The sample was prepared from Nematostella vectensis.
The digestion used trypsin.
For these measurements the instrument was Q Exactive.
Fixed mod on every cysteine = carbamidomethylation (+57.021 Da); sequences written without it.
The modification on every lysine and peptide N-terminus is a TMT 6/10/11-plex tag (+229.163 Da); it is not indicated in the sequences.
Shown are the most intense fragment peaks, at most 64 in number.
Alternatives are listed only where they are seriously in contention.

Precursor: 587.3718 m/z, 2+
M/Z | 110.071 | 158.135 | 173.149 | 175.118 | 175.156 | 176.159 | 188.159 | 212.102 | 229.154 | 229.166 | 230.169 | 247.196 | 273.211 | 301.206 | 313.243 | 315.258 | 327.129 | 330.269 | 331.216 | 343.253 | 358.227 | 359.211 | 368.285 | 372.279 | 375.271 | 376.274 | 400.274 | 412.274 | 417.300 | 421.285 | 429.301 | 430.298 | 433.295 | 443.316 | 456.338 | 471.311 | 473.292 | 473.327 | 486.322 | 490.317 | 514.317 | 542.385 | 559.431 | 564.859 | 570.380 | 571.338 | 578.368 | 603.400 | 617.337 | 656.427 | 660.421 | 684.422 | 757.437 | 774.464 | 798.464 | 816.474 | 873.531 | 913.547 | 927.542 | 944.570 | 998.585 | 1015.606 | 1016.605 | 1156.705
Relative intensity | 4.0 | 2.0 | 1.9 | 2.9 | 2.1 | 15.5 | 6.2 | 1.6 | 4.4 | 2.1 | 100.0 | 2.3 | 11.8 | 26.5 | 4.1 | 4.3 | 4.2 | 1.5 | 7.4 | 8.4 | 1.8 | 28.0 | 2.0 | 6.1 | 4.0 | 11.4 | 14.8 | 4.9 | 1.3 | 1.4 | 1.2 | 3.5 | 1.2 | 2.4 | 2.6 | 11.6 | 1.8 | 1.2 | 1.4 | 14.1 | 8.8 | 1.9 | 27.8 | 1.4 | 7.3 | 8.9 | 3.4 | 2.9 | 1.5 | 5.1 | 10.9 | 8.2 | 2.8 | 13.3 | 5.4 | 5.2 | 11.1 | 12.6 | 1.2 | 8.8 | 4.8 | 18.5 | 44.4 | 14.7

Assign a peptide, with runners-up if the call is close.
AVNGINK
Confidence: confident

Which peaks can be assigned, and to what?
230.169 is cleaved tag | 273.211 is a1 | 301.206 is b1 | 372.279 is a2 | 376.274 is y1 | 400.274 is b2 | 473.292 is y2-NH3 | 486.322 is a3 | 490.317 is y2 | 514.317 is b3 | 571.338 is b4 | 578.368 is precursor-H2O(2+) | 603.400 is y3 | 656.427 is a5 | 660.421 is y4 | 684.422 is b5 | 757.437 is y5-NH3 | 774.464 is y5 | 798.464 is b6 | 873.531 is y6